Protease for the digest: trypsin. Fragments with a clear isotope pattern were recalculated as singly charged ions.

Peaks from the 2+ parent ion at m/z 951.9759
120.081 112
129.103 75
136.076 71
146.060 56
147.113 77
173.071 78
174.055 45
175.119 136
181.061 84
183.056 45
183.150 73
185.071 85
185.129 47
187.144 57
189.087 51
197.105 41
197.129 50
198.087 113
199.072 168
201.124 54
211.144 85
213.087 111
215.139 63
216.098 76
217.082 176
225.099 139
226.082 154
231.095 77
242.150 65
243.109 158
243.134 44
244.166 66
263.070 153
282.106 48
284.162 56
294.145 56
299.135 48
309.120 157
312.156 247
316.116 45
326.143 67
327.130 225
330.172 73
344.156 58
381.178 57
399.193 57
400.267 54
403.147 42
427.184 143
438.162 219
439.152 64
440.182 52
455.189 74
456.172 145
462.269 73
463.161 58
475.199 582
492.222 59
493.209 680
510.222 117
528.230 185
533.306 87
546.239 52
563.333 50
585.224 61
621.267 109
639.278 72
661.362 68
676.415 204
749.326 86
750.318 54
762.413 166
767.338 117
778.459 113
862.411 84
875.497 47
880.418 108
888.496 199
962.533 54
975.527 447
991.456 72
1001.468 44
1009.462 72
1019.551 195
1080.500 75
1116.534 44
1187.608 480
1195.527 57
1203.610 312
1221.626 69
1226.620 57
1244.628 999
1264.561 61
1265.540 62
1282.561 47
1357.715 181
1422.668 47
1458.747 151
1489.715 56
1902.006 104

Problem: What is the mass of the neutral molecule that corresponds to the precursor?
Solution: 1901.937 Da, from (m/z − 1.00728) × 2.

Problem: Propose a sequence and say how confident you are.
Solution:
1) ESIDTLGPDSPDLYRPK, probability 0.99

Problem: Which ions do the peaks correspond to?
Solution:
- 129.103: y1-H2O+
- 136.076: immonium Y
- 147.113: y1+
- 189.087: a2+
- 199.072: b2-H2O+
- 217.082: b2+
- 244.166: y2+
- 312.156: b3-H2O+
- 400.267: y3+
- 427.184: b4-H2O+
- 528.230: b5-H2O+
- 546.239: b5+
- 563.333: y4+
- 676.415: y5+
- 888.496: y7+
- 975.527: y8+
- 1187.608: y10+
- 1226.620: y11-H2O+
- 1244.628: y11+
- 1357.715: y12+

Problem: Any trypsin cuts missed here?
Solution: Missed sites: 0.

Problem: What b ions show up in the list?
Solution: b2 and b5.